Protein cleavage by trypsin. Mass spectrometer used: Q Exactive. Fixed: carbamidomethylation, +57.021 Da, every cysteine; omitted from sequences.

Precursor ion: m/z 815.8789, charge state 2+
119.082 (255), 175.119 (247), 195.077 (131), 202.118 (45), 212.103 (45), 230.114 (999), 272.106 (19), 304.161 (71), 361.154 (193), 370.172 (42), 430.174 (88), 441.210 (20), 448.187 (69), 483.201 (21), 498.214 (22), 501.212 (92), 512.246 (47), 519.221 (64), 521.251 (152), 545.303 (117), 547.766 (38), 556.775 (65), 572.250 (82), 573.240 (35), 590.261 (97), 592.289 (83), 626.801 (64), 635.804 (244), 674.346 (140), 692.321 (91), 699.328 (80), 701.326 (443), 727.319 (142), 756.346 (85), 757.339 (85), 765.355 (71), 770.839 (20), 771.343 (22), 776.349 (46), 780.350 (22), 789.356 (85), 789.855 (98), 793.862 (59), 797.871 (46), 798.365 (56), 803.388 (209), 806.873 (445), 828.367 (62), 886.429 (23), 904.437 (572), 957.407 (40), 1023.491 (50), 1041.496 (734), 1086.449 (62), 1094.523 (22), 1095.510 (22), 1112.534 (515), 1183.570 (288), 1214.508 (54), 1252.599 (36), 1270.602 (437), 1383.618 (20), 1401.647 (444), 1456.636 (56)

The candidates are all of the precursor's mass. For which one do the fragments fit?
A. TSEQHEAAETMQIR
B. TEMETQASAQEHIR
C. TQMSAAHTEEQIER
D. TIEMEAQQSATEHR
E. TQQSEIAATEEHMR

Answer: C, TQMSAAHTEEQIER.

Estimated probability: 99%
Identified fragments:
- 175.119: y1+
- 202.118: a2+
- 212.103: b2-H2O+
- 230.114: b2+
- 304.161: y2+
- 361.154: b3+
- 430.174: b4-H2O+
- 448.187: b4+
- 501.212: b5-H2O+
- 512.246: y8-H2O++
- 519.221: b5+
- 521.251: y8++
- 545.303: y4+
- 547.766: y9-H2O++
- 556.775: y9++
- 572.250: b6-H2O+
- 590.261: b6+
- 592.289: y10++
- 626.801: y11-H2O++
- 635.804: y11++
- 674.346: y5+
- 692.321: y12-H2O++
- 699.328: a7+
- 701.326: y12++
- 727.319: b7+
- 756.346: y13-H2O++
- 765.355: y13++
- 803.388: y6+
- 806.873: precursor-H2O++
- 828.367: b8+
- 886.429: y7-H2O+
- 904.437: y7+
- 957.407: b9+
- 1023.491: y8-H2O+
- 1041.496: y8+
- 1086.449: b10+
- 1094.523: y9-H2O+
- 1095.510: y9-NH3+
- 1112.534: y9+
- 1183.570: y10+
- 1214.508: b11+
- 1252.599: y11-H2O+
- 1270.602: y11+
- 1401.647: y12+
- 1456.636: b13+